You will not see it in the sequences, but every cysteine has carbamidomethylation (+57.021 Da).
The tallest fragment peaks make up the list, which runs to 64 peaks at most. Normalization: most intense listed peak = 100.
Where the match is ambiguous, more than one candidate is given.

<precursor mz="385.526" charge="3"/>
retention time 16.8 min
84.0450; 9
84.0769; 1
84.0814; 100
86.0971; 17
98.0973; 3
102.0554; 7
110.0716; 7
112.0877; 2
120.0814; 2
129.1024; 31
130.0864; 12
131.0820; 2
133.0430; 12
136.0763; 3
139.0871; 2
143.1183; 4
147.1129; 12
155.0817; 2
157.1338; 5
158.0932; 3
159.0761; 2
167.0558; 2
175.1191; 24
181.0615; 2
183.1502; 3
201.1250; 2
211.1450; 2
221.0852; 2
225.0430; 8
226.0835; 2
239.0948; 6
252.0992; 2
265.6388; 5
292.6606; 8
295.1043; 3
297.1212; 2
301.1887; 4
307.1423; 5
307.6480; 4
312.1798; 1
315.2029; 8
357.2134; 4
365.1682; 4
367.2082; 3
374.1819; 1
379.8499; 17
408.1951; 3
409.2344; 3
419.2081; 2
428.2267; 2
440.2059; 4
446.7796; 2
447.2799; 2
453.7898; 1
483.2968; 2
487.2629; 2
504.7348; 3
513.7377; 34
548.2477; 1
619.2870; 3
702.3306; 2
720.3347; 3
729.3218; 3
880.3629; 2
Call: KFRDEATCK (0.98)
Chemical formula: C48H79N15O16S; Monoisotopic mass: 1153.5550 Da; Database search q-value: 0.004; Neutral mass: 1153.556 Da; Residues the ladder does not order: R3-A6
Fragment assignments:
* 84.0814 = imm K-NH3
* 513.7377 = y8++
* 129.1024 = y1-H2O
* 379.8499 = p-NH3+++
* 147.1129 = y1
* 133.0430 = imm C(cam)
* 130.0864 = y1-NH3
* 84.0450 = imm E-H2O
* 102.0554 = imm E
* 265.6388 = b4-NH3++
* 307.1423 = y2
* 440.2059 = y7++
* 504.7348 = b8++
* 408.1951 = y3
* 419.2081 = int. FRD
* 112.0877 = imm R-NH3
* 120.0814 = imm F
* 548.2477 = int. FRDE

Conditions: Species: Homo sapiens. Peptides were generated by digestion with trypsin. The mass spectrometer used was Q Exactive Plus, with HCD as the fragmentation method.